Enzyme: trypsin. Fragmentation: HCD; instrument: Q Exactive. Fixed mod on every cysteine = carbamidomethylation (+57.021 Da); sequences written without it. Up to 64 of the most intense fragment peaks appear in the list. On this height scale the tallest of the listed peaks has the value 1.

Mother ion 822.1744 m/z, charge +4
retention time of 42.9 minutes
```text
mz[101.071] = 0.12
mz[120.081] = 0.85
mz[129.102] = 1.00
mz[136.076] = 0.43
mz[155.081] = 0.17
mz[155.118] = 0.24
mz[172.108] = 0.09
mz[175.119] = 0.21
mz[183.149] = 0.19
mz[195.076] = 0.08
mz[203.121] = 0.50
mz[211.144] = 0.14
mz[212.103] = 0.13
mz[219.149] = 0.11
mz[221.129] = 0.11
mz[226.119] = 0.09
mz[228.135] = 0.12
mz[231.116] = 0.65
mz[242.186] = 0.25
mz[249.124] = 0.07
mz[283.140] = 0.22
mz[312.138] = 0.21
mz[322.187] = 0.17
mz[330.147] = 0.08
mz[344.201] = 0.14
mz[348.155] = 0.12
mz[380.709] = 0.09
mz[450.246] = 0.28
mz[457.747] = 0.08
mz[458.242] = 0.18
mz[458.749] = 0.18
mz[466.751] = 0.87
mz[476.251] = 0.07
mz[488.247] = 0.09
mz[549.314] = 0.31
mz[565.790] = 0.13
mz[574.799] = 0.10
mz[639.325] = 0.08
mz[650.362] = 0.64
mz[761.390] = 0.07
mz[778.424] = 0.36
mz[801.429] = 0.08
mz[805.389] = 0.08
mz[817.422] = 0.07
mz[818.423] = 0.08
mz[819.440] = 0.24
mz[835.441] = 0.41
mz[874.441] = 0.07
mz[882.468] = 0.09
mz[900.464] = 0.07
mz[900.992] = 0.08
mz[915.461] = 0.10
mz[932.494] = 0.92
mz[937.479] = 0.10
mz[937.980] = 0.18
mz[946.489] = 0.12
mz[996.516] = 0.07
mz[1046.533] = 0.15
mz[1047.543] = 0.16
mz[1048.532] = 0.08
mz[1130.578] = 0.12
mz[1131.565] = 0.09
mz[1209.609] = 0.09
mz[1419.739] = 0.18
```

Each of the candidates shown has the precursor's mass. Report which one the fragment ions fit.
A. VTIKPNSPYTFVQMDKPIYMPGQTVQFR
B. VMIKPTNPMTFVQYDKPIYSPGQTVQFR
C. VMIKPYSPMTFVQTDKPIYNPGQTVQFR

VMIKPYSPMTFVQTDKPIYNPGQTVQFR, option C. The matched b and y ions number 9 for A, 12 for B and 19 for C.

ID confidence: 0.99
Matched peaks: 932.494: y8, 466.751: y8^2+, 120.081: immonium F, 231.116: b2, 650.362: y5, 203.121: a2, 136.076: immonium Y, 835.441: y7, 778.424: y6, 549.314: y4, 450.246: y3, 242.186: internal IK, 819.440: b7, 283.140: internal PGQ, 175.119: y1, 312.138: internal PMT-18, 183.149: internal PI-28, 458.749: b8^2+, 937.980: y16-17^2+, 1419.739: y12, 458.242: y8-17^2+, 155.081: internal PG, 322.187: y2, 1047.543: b9, 1046.533: y9, 211.144: internal PI, 344.201: b3, 565.790: b10-18^2+, 212.103: internal NP, 1130.578: b10-18, 228.135: b4-17^2+, 946.489: y16^2+, 101.071: immonium Q, 348.155: internal PYS, 221.129: internal TF-28, 915.461: y8-17, 574.799: b10^2+, 937.479: y16-18^2+, 488.247: internal PIYN, 380.709: y6-18^2+, 1209.609: y10, 1131.565: b10-17, 639.325: b11-18^2+, 801.429: b7-18, 330.147: internal PMT, 818.423: y7-17, 457.747: y8-18^2+, 249.124: internal TF, 476.251: internal KPYS, 761.390: y6-17